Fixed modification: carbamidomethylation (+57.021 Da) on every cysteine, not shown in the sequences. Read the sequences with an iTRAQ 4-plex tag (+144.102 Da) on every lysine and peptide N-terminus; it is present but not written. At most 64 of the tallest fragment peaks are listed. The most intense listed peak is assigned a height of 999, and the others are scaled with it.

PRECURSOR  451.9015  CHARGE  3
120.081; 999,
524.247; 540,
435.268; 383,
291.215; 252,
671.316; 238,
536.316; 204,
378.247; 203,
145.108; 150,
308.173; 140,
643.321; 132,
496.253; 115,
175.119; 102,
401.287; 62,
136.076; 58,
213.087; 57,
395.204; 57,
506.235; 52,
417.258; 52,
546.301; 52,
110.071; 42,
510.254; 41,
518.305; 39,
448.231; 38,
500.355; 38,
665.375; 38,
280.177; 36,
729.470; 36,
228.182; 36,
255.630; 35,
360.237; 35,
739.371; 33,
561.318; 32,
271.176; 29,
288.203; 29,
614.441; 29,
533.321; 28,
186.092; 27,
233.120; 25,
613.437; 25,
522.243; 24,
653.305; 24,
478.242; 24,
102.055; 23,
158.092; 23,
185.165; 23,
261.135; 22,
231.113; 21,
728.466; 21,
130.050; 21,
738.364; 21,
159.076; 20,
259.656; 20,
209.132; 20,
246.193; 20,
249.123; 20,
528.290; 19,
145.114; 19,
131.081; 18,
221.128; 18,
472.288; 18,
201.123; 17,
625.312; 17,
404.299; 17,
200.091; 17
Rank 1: YSEFFTGSK
Est. probability: 99%
Other contenders: n/a
Formula: C58[13C]6H92N12[15N]2O18
Calculated monoisotopic mass: 1352.6856 Da
Bonds covered: 8 of 8
Neutral mass: 1352.683 Da
Residues the ladder does not order: none
Identified fragments: 291.215: y1 +K, 378.247: y2 +S, 435.268: y3 +G, 536.316: y4 +T, 308.173: b1 +Y, 395.204: b2 +S, 524.247: b3 +E, 671.316: b4 +F, 360.237: y2-H2O, 417.258: y3-H2O, 209.132: y3-H2O 2+, 518.305: y4-H2O, 259.656: y4-H2O 2+, 665.375: y5-H2O, 506.235: b3-H2O, 653.305: b4-H2O, 280.177: a1, 496.253: a3, 643.321: a4, 131.081: int. TG-CO, 159.076: int. TG, 221.128: int. FT-CO, 231.113: int. FT-H2O, 249.123: int. FT, 102.055: immonium E, 120.081: immonium F, 136.076: immonium Y, 145.108: intact tag

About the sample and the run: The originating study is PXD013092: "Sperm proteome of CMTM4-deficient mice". Material from Mus musculus was analysed. Experimental condition: material: sperm; itraq mix: Cmtm4 knockout and wild type. The digestion used trypsin. The spectra were recorded on Q Exactive.